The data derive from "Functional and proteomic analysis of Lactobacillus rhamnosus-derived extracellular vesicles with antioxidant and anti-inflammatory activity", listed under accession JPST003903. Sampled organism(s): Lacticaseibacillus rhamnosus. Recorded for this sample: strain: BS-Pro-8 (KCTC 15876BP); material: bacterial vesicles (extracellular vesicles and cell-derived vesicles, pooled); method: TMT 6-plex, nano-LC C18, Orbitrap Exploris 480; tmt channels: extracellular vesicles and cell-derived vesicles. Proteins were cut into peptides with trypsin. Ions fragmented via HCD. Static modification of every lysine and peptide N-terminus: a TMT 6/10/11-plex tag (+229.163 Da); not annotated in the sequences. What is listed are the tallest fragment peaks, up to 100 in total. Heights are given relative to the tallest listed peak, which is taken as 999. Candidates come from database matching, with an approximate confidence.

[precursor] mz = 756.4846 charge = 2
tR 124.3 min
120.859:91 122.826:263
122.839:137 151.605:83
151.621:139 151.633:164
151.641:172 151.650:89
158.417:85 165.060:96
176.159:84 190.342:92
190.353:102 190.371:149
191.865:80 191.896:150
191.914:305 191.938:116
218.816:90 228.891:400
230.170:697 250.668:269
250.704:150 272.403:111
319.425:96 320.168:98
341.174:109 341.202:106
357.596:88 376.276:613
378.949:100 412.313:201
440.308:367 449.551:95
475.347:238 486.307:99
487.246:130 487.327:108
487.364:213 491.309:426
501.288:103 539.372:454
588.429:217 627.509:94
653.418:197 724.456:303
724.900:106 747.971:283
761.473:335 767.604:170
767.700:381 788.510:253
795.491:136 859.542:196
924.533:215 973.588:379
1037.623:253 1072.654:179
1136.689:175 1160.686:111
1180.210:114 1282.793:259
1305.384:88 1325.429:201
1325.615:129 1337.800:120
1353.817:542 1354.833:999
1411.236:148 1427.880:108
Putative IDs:
- PLVNAAELVK, probability 0.99
Monoisotopic mass: 1510.9489 Da; Matched intensity: 37%; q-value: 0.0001; Source protein: Class II fructose-1,6-bisphosphate aldolase (fba, A0A0D6UFA6); Species: Lacticaseibacillus rhamnosus
Marked peaks:
230.170 → whole tag
376.276 → y1
539.372 → b3
973.588 → y7
440.308 → b2
724.456 → b5
747.971 → precursor-NH3++
788.510 → y5
1037.623 → b8
475.347 → y2
588.429 → y3
924.533 → b7
412.313 → a2
653.418 → b4
859.542 → y6
1072.654 → y8
1136.689 → b9
795.491 → b6